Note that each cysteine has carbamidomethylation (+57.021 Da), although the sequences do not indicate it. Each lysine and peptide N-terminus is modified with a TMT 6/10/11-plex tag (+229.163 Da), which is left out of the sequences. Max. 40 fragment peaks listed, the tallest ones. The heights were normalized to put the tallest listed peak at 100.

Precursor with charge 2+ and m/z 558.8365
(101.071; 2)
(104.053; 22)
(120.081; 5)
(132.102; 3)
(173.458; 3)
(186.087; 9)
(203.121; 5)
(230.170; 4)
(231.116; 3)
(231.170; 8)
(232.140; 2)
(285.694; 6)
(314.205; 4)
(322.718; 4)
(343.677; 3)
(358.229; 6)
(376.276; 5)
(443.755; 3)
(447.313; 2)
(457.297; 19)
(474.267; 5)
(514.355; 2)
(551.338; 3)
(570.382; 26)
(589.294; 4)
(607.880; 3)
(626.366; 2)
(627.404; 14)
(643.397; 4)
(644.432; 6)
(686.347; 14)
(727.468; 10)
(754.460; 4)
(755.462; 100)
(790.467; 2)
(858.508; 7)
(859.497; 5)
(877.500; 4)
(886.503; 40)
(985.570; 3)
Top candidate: QVLGQMVI (99%)
Molecular formula: C47[13C]4H90N11[15N]O13S | Monoisotopic mass: 1115.6576 Da | Bond coverage: 7 of 7 | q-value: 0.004 | Protein: Proteasome subunit beta type-4 (PSMB4, P28070) | Location: 110-117 | Precursor neutral mass: 1115.658 Da | Cleavage: one end was not made by the enzyme
What each peak is:
(101.071; 2) Imm-Q
(104.053; 22) Imm-M
(120.081; 5) ?
(132.102; 3) y1
(173.458; 3) ?
(186.087; 9) int(GQ)
(203.121; 5) int(MV-CO)
(230.170; 4) cleaved tag
(231.116; 3) int(MV)
(231.170; 8) y2
(232.140; 2) ?
(285.694; 6) ?
(314.205; 4) ?
(322.718; 4) ?
(343.677; 3) ?
(358.229; 6) b1
(376.276; 5) ?
(443.755; 3) ?
(447.313; 2) ?
(457.297; 19) b2
(474.267; 5) ?
(514.355; 2) ?
(551.338; 3) ?
(570.382; 26) b3
(589.294; 4) ?
(607.880; 3) ?
(626.366; 2) ?
(627.404; 14) b4
(643.397; 4) ?
(644.432; 6) ?
(686.347; 14) ?
(727.468; 10) a5
(754.460; 4) ?
(755.462; 100) b5
(790.467; 2) ?
(858.508; 7) a6
(859.497; 5) ?
(877.500; 4) ?
(886.503; 40) b6
(985.570; 3) b7

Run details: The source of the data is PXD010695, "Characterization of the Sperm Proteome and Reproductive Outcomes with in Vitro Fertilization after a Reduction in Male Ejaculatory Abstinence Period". The sample analysed here came from Homo sapiens. Experimental condition: material: sperm from semen; clinical group: normal. Digestion was done with trypsin. The fragmentation method was HCD, and the measurements were made on Orbitrap Fusion.